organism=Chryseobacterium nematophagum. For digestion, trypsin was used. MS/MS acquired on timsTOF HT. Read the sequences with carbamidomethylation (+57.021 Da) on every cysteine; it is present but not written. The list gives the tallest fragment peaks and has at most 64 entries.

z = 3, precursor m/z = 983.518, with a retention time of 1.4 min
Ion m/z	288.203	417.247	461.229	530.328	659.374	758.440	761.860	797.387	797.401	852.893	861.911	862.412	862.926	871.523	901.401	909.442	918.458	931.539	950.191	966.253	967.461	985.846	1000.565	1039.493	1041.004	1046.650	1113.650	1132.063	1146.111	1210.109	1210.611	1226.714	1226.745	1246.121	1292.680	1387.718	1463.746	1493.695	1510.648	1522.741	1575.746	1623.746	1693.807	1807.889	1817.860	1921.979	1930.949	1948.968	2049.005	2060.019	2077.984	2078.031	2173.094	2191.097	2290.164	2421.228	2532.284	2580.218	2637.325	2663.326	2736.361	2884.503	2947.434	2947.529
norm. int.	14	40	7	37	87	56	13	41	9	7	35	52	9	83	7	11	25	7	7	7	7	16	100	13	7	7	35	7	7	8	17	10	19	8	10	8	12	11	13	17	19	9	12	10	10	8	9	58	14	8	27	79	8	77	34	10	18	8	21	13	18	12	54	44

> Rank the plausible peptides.
#1 IVVFMNKVDM(+15.99)VDDAELLELVELELR, 90%
#2 IVVFM(+15.99)NKVDMVDDAELLELVELELR, 10%
Too few site-determining ions to place the modification firmly.

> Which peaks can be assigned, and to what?
1000.57: y(8), 659.37: y(5), 871.52: y(7), 2078.03: b(18), 2191.10: b(19), 1948.97: b(17), 758.44: y(6), 862.41: b(15)^2+ isotope, 797.39: b(14)^2+, 417.25: y(3), 530.33: y(4), 861.91: b(15)^2+, 1113.65: y(9), 2290.16: b(20), 918.46: b(16)^2+, 2637.33: y(22), 1226.75: y(10), 1575.75: b(14)-18, 2532.28: b(22), 2736.36: y(23), 1210.61: b(21)^2+ isotope, 1522.74: b(13), 288.20: y(2), 761.86: b(13)^2+, 1039.49: b(18)^2+, 909.44: b(16)-18^2+, 1817.86: b(16)-18, 1292.68: b(11), 1930.95: b(17)-18, 2060.02: b(18)-18, 2173.09: b(19)-18, 1210.11: b(21)^2+, 1387.72: b(24)^2+, 931.54: b(8), 852.89: b(15)-18^2+

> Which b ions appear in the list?
b8, b11, b13, b14, b15, b16, b17, b18, b19, b20, b21, b22 and b24.

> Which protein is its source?
Elongation factor Tu (tuf, A0A3M7TJ53), residues 131 to 155.

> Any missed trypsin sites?
Count: 1. Location: after K7.